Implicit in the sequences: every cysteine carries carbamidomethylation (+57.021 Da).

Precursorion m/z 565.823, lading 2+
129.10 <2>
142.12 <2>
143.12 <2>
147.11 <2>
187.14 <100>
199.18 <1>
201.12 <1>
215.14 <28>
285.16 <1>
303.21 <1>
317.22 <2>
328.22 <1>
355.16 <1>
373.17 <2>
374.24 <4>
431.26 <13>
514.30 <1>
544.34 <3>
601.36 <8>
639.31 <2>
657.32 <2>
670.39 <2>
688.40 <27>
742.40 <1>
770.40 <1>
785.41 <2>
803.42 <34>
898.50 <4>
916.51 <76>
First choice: TILDSGIGGGLK
Posterior probability: 0.99
Lower-ranked matches: n/a
Mods: none | Protein match: SusC-like TonB-dependent receptor (Fjoh_4559, A5FB67) | Position in protein: 537-548 | Organism: Flavobacterium johnsoniae | Precursor neutral mass: 1129.631 Da | Residues the ladder does not order: T1-I2, G10-L11
Explained peaks: y1 at 147.11; y3 at 317.22; y4 at 374.24; y5 at 431.26; y6 at 544.34; y7 at 601.36; y8 at 688.40; y9 at 803.42; y10 at 916.51; b2 at 215.14; b3 at 328.22; y1-H2O at 129.10; y8-H2O at 670.39; y9-H2O at 785.41; y10-H2O at 898.50; a2 at 187.14; internal-GIGG at 285.16; internal-LDSG at 373.17

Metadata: The material is from Flavobacterium johnsoniae UW101. enzyme=trypsin. Tandem mass spectra were obtained on Orbitrap Fusion Lumos.